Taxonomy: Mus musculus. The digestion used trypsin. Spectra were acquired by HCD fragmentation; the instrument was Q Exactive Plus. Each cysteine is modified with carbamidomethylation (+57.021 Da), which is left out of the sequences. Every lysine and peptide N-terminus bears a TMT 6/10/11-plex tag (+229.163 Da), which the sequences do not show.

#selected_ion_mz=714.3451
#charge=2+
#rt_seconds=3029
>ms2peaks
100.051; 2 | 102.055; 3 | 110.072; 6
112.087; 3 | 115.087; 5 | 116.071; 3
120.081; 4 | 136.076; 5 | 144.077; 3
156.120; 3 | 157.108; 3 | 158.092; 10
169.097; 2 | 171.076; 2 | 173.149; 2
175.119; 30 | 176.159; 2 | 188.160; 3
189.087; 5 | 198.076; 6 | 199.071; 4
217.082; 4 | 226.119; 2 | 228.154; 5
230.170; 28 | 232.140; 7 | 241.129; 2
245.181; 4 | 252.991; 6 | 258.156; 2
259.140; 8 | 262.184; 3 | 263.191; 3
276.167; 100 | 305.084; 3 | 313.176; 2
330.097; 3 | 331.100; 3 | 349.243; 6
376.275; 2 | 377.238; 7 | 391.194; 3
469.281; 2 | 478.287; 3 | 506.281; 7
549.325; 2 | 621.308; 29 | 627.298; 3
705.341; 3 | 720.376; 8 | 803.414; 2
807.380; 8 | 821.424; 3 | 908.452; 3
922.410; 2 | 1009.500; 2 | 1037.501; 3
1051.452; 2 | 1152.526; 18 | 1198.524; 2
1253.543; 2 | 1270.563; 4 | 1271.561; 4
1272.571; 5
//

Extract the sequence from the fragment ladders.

A neutral mass of 1426.676 Da follows from the precursor at m/z 714.3451 with charge 2+.

y series | from C-terminus | start H2O + H+ (19.018):
y1 175.119: +156.101 = R
y2 276.167: +101.048 = T
y3 391.194: +115.027 = D
y 807.380: +416.186 = a gap of unknown composition
y 922.410: +115.030 = D
y 1051.452: +129.042 = E
What remains between the final y ion and the whole peptide (MH+)? 376.23 = F with the terminal +229.16

b series, read from the N-terminus, starting from a proton (1.007):
b1 377.238: +376.231 = F with the terminal +229.16
b2 506.281: +129.043 = E
b3 621.308: +115.027 = D
b4 720.376: +99.068 = V
b5 821.424: +101.048 = T
b6 908.452: +87.028 = S
b7 1037.501: +129.049 = E
b8 1152.526: +115.025 = D
From the last b ion up to MH+ less water: 257.15 = perhaps R + T (order unknown)

We match the spectrum to FEDVTSEDTR, calculated mass 1426.678 Da.

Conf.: 0.99
Explained peaks: 102.055 = imm(E), 112.087 = imm(R-NH3), 120.081 = imm(F), 157.108 = y1-H2O, 158.092 = y1-NH3, 171.076 = internal TS-H2O, 175.119 = y1, 189.087 = internal TS, 199.071 = internal SE-H2O, 217.082 = internal SE, 230.170 = intact tag, 258.156 = y2-H2O, 259.140 = y2-NH3, 276.167 = y2, 349.243 = a1, 377.238 = b1, 391.194 = y3, 478.287 = a2, 506.281 = b2, 621.308 = b3, 705.341 = p-H2O²⁺, 720.376 = b4, 803.414 = b5-H2O, 807.380 = y7, 821.424 = b5, 908.452 = b6, 922.410 = y8, 1009.500 = a7, 1037.501 = b7, 1051.452 = y9, 1152.526 = b8